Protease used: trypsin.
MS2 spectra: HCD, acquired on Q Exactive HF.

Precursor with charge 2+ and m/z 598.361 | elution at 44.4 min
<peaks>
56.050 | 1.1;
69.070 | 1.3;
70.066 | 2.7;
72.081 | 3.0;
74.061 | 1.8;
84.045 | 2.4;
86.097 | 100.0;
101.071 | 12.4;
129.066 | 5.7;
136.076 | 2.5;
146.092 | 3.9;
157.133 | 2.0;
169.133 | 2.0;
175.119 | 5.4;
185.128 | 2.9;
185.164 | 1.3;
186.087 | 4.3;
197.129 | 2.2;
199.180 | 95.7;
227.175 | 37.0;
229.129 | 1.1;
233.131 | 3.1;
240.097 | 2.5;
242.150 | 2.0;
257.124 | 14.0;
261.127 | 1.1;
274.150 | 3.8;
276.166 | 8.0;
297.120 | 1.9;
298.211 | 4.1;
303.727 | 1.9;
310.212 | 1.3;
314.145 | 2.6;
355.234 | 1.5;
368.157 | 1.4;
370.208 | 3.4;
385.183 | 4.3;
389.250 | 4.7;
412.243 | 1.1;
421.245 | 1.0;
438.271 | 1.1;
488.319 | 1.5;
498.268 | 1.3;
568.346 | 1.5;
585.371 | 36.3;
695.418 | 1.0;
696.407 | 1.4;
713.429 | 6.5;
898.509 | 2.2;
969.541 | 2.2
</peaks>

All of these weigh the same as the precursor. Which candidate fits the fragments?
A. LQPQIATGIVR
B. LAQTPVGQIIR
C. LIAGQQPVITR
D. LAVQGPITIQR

(C)
Tally of matched b and y ions: 2 for A, 2 for B, 12 for C and 2 for D.

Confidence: secure, 99%
Ions assigned: 175.12 y1 | 276.17 y2 | 389.25 y3 | 488.32 y4 | 585.37 y5 | 713.43 y6 | 421.25 y7++ | 898.51 y8 | 969.54 y9 | 227.18 b2 | 298.21 b3 | 355.23 b4 | 568.35 y5-NH3 | 695.42 y6-H2O | 696.41 y6-NH3 | 412.24 y7-H2O++ | 199.18 a2 | 129.07 internal-AG | 157.13 internal-IA-CO | 169.13 internal-PV-CO | 185.13 internal-IA | 186.09 internal-GQ | 197.13 internal-PV | 229.13 internal-QQ-CO | 242.15 internal-IAG | 257.12 internal-QQ | 310.21 internal-PVI | 314.15 internal-GQQ | 370.21 internal-IAGQ | 385.18 internal-AGQQ | 438.27 internal-QPVI | 70.07 Imm-P | 72.08 Imm-V | 74.06 Imm-T | 84.05 Imm-Q-NH3 | 86.10 Imm-L/I | 101.07 Imm-Q